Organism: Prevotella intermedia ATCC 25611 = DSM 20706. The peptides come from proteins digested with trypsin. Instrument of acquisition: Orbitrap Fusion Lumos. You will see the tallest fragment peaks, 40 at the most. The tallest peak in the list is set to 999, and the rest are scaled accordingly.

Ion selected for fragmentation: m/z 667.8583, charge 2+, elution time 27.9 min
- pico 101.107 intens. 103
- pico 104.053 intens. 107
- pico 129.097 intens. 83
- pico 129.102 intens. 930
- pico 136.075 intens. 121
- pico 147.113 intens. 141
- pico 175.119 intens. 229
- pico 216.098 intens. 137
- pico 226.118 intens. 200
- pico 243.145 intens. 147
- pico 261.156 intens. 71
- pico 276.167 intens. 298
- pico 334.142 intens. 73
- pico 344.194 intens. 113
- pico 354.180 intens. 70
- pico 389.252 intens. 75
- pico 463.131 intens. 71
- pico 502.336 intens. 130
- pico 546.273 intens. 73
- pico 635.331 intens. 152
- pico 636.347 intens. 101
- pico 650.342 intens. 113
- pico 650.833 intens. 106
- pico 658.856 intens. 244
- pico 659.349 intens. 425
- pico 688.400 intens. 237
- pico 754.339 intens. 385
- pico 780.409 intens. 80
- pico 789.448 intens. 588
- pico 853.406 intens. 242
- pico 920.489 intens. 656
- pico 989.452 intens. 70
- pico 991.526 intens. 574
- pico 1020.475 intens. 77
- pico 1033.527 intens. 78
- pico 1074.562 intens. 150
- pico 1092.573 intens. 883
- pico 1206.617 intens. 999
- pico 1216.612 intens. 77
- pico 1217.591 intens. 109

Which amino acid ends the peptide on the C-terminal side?
R (arginine).

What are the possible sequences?
KNTAMTGEITLR
Chance of being right: 99%

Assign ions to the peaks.
- a1, 101.107
- Imm-M, 104.053
- y1, 175.119
- internal-NT, 216.098
- b2-NH3, 226.118
- b2, 243.145
- b3, 344.194
- y3, 389.252
- y4, 502.336
- b5, 546.273
- precursor-H2O^2+, 658.856
- precursor-NH3^2+, 659.349
- y6, 688.400
- y7, 789.448
- y8, 920.489
- y9, 991.526
- y10-H2O, 1074.562
- y10, 1092.573
- y11, 1206.617

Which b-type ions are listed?
b2, b3 and b5.

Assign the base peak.
The m/z 1206.617 peak is y11, meaning the last 11 residues (NTAMTGEITLR), charge 1+.

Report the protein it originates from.
Lon protease (lon, A0A2M8TTH5), residues 727 to 738.

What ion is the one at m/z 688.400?
m/z 688.400, ion y6, the last 6 residues (GEITLR), charge 1+.